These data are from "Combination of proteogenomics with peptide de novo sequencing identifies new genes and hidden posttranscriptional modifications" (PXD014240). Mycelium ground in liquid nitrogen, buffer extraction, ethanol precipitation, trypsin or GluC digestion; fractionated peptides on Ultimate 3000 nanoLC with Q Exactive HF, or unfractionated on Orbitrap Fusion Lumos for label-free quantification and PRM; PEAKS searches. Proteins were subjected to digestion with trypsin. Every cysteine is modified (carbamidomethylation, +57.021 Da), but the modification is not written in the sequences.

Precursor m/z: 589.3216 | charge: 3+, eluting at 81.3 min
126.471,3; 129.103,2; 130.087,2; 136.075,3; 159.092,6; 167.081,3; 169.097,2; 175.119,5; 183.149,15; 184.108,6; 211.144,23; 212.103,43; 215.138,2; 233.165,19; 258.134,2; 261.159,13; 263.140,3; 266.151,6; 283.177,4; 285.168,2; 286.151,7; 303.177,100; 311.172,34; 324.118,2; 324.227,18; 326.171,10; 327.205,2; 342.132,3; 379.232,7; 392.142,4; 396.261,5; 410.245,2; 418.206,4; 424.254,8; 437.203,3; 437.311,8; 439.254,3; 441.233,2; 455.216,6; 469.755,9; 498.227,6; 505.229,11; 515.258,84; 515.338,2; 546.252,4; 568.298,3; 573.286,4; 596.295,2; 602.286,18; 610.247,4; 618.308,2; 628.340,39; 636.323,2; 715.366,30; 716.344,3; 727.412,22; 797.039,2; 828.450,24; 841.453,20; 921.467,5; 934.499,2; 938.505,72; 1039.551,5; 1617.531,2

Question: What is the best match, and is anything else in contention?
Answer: IFEDPIIPNVLPDQR
Est. probability: 99%

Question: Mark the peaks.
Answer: y(1) = 175.119, internal PI-28 = 183.149, internal PN-28 = 184.108, internal PI = 211.144, internal PN = 212.103, a(2) = 233.165, y(4)^2 = 258.134, b(2) = 261.159, y(2)-18 = 285.168, y(2)-17 = 286.151, y(2) = 303.177, internal PNV = 311.172, internal EDP-18 = 324.118, internal PII = 324.227, internal DPI = 326.171, internal NVL = 327.205, internal EDP = 342.132, internal FED = 392.142, y(3) = 418.206, internal IPNV = 424.254, internal DPII = 439.254, internal EDPI = 455.216, y(8)^2 = 469.755, y(4)-17 = 498.227, b(4) = 505.229, y(4) = 515.258, b(5) = 602.286, y(5) = 628.340, b(6) = 715.366, y(6) = 727.412, b(7) = 828.450, y(7) = 841.453, y(8) = 938.505, b(9) = 1039.551

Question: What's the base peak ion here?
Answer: Ion: y(2). m/z: 303.177. Corresponds to the last 2 residues (QR), charge 1+.